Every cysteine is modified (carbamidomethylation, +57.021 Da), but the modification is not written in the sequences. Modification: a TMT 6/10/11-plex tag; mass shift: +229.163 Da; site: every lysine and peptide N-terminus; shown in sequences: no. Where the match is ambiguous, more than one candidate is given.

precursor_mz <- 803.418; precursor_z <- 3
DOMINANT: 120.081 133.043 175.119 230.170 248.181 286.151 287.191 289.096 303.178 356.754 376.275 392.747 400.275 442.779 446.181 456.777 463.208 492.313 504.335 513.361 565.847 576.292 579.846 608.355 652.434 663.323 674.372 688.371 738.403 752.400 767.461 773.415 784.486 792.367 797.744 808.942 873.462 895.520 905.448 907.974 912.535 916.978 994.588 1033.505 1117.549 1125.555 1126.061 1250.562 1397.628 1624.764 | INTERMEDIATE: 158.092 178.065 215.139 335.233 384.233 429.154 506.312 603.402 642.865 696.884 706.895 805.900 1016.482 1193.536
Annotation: 175.119 y1 +R | 303.178 y2 +Q | 463.208 y3 +C | 576.292 y4 +L | 663.323 y5 +S | 792.367 y6 +E | 905.448 y7 +L | 1033.505 y8 +Q | 1193.536 y9 +C | 1250.562 y10 +G | 1397.628 y11 +F | 1624.764 y13 +QV | 287.191 b1 +G | 400.275 b2 +L | 513.361 b3 +L | 335.233 b4²⁺ +R | 784.486 b5 +D | 392.747 b5²⁺ | 456.777 b6²⁺ +Q | 506.312 b7²⁺ +V | 579.846 b8²⁺ +F | 608.355 b9²⁺ +G | 688.371 b10²⁺ +C | 752.400 b11²⁺ +Q | 808.942 b12²⁺ +L | 873.462 b13²⁺ +E | 916.978 b14²⁺ +S | 158.092 y1-NH3 | 286.151 y2-NH3 | 446.181 y3-NH3 | 1016.482 y8-NH3 | 652.434 b4-NH3 | 767.461 b5-NH3 | 384.233 b5-NH3²⁺ | 895.520 b6-NH3 | 994.588 b7-NH3 | 907.974 b14-H2O²⁺ | 797.744 precursor-NH3³⁺ | 289.096 internal CQ | 120.081 immonium F | 133.043 immonium C(cam) | 230.170 cleaved tag
Putative IDs:
* GLLRDQVFGCQLESLCQR: 99%
Theoretical neutral mass: 2407.2303 Da
Explained intensity: 74%
Backbone bonds with an ion: 17 of 17
Protein match: Rho GTPase-activating protein 9 (ARHGAP9, Q9BRR9)
Species: Homo sapiens
Stretches of unproven order: none

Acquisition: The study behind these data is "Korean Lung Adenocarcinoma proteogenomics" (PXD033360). Origin (species): Homo sapiens. The sample: material: lung tissue; clinical group: never-smoker lung adenocarcinoma without EGFR or ALK alteration; extract: tryptic peptides, high-pH reversed-phase fraction, global proteome; fraction: 11. Cleavage enzyme: trypsin. Mass spectrometer Q Exactive, fragmentation HCD.